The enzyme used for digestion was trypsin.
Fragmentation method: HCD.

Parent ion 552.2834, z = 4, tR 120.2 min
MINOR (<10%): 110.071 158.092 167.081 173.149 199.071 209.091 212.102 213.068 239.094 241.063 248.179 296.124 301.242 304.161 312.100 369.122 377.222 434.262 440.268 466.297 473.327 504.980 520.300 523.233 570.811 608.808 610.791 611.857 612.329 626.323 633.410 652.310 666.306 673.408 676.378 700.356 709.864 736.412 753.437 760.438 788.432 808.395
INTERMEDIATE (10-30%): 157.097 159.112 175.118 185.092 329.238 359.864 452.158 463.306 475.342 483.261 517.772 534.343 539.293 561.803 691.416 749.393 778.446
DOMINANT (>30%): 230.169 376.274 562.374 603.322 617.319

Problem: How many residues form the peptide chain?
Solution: The peptide is 15 residues long.

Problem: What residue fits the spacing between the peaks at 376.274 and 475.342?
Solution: Measured gap 99.068 versus residue mass 99.068: a match to valine (V).

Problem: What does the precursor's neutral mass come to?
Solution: 2205.104 Da, where the mass equals 4 times (m/z − 1.00728).

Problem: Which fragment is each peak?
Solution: 376.274 y1, 617.319 b9-H3PO4++, 230.169 cleaved tag, 562.374 y3, 517.772 b7-H3PO4++, 483.261 b6++, 475.342 y2, 691.416 y4, 157.097 internal PS-CO, 329.238 b1, 185.092 internal PS, 778.446 y5, 167.081 internal PS-H2O, 666.306 b9++, 673.408 y4-H2O, 301.242 a1, 466.297 b2, 377.222 b4++, 736.412 b4-NH3, 760.438 y5-H2O, 110.071 imm H, 753.437 b4

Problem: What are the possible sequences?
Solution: (tmt)-VHMRPDS(ph)AQPSESVK(tmt) (prob. 99%)

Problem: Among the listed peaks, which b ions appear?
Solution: b1, b2, b4, b6 and b9.

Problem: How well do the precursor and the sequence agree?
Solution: Theoretical m/z = 552.2828, thus error = +1.2 ppm.

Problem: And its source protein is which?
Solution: Uncharacterized protein (CHLRE_09g387912v5, A0A2K3DDV8), residues 1403 to 1417.

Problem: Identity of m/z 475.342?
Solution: m/z 475.342 is due to y2, that is, the last 2 residues (VK), charge 1+.